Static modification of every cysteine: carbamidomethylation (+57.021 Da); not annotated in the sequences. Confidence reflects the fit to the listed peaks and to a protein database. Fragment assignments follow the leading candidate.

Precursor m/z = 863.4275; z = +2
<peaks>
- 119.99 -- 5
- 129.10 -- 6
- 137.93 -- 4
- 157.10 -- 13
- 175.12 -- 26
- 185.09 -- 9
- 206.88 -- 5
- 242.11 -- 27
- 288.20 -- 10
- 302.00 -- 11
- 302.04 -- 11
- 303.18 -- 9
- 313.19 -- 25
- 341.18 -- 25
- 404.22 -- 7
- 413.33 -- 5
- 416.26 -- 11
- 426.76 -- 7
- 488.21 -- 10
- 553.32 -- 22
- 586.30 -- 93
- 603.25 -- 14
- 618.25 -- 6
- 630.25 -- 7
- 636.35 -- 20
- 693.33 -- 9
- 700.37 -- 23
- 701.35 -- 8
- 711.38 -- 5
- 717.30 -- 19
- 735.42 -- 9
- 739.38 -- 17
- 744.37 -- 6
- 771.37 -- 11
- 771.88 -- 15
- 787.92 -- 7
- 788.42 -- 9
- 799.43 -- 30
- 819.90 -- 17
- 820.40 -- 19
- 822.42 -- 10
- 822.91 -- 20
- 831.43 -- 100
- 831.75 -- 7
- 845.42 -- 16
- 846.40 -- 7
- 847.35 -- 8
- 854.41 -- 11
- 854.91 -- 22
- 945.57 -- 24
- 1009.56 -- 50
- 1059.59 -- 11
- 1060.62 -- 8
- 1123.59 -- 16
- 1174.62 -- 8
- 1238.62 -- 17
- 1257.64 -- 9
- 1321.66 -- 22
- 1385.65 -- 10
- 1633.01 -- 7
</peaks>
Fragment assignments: 157.10 a2, 175.12 y1, 185.09 b2, 242.11 b3, 288.20 y2, 313.19 a4, 341.18 b4, 416.26 y3, 488.21 b5, 553.32 y4, 603.25 b6, 630.25 int PGVM[+15.9949]DN, 636.35 y5-64, 693.33 y11^2, 700.37 y5, 717.30 b7, 735.42 y6-64, 739.38 y13-64^2, 771.37 y13^2, 771.88 y13^2 13C, 799.43 y6, 819.90 y14^2, 820.40 y14^2 13C, 831.43 p-64^2, 854.41 p-18^2, 854.91 p-17^2, 1009.56 y8, 1123.59 y9, 1238.62 y10, 1321.66 y11-64, 1385.65 y11
Likeliest peptide: SPGVM[+15.9949]DNPLVM[+15.9949]HQLR, probability 99%
PTMs: oxidation on M5 and oxidation on M11 | Elemental formula: C72H120N22O23S2 | Theoretical neutral mass: 1724.8338 Da | Precursor mass error: +3.8 ppm | Explained intensity: 65% | Precursor neutral mass: 1724.840 Da | Order not fixed by the main ion series: P8-L9

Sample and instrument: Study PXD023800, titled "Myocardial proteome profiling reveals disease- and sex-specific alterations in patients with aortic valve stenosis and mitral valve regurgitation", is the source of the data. Organism: Homo sapiens. The sample: run type: pooled QC; method: Q Exactive HF-X, label-free data-dependent acquisition, unfractionated. For digestion, trypsin was used. Fragmentation used: HCD.